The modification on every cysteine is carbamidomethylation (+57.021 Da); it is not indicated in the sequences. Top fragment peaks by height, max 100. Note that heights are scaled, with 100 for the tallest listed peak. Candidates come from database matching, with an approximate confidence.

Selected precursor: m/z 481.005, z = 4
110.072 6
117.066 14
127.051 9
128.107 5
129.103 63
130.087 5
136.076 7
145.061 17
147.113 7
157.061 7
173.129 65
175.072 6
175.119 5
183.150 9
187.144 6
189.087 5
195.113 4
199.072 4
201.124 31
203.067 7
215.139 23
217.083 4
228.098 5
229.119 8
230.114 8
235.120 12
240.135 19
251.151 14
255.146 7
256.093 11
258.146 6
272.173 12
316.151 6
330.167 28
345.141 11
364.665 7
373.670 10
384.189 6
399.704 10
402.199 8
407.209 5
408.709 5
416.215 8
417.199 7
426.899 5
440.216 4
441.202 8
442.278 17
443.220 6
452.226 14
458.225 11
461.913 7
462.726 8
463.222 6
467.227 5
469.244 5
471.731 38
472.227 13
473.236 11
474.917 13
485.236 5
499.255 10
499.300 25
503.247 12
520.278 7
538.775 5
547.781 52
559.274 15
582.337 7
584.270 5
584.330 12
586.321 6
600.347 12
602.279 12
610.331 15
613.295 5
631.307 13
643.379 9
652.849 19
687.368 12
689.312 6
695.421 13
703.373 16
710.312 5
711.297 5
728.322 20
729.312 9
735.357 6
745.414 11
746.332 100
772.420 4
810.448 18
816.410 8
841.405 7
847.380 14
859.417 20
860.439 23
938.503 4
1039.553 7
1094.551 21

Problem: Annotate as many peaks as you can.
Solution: 147.113 y1 | 745.414 y6 | 860.439 y7 | 499.255 y8^2 | 1094.551 y9 | 547.781 y9^2 | 652.849 y11^2 | 703.373 y12^2 | 201.124 b2 | 129.103 y1-H2O | 130.087 y1-NH3 | 173.129 a2 | 316.151 int. ISD | 330.167 int. DIT | 417.199 int. SDIT | 110.072 imm(H)

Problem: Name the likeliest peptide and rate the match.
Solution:
1. SISDITPIPHN[Deamidated]GCRPKK, 0.99

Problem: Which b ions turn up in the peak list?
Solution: b2.

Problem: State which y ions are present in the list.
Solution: y1, y6, y7, y8, y9, y11 and y12.

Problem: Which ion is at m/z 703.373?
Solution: It is y12^2 at m/z 703.373: the last 12 residues (TPIPHNGCRPKK), charge 2+.